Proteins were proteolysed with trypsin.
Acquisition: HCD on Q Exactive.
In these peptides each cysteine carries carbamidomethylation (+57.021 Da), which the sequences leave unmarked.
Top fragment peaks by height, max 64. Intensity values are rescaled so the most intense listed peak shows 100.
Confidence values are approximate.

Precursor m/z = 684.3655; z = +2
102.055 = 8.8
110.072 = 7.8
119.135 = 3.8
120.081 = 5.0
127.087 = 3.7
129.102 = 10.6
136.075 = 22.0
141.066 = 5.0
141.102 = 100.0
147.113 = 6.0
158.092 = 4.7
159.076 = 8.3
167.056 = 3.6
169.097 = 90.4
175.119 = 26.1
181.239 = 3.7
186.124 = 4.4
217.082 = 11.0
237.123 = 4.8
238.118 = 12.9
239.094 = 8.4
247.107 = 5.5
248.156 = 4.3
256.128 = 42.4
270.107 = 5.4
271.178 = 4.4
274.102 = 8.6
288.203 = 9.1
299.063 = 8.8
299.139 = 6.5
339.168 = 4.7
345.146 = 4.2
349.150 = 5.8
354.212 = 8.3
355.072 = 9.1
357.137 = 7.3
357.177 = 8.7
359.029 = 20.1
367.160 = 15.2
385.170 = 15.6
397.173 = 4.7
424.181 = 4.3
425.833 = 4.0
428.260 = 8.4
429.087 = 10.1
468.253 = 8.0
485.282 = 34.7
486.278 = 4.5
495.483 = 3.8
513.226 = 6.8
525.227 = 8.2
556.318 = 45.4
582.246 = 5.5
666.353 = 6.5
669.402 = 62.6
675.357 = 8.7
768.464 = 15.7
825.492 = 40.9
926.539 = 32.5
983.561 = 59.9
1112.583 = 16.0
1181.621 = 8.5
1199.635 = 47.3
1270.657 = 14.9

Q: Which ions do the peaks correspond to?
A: 175.119: y1, 428.260: y4, 485.282: y5, 556.318: y6, 669.402: y7, 768.464: y8, 825.492: y9, 926.539: y10, 983.561: y11, 1199.635: y13, 169.097: b2, 256.128: b3, 385.170: b4, 158.092: y1-NH3, 354.212: y3-NH3, 468.253: y5-NH3, 1181.621: y13-H2O, 238.118: b3-H2O, 367.160: b4-H2O, 424.181: b5-H2O, 525.227: b6-H2O, 582.246: b7-H2O, 141.102: a2, 357.177: a4, 675.357: parent-H2O^2, 141.066: int AS-H2O, 159.076: int AS, 217.082: int SE, 274.102: int SEG, 102.055: immonium E

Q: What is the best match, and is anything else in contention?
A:
  PASEGTGVIAGGPVR - almost certain

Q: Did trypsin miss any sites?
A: No site was missed.

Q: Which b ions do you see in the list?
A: b2, b3 and b4.

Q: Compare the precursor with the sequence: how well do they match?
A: Since the calculated m/z is 684.3675, the error works out to -2.9 ppm.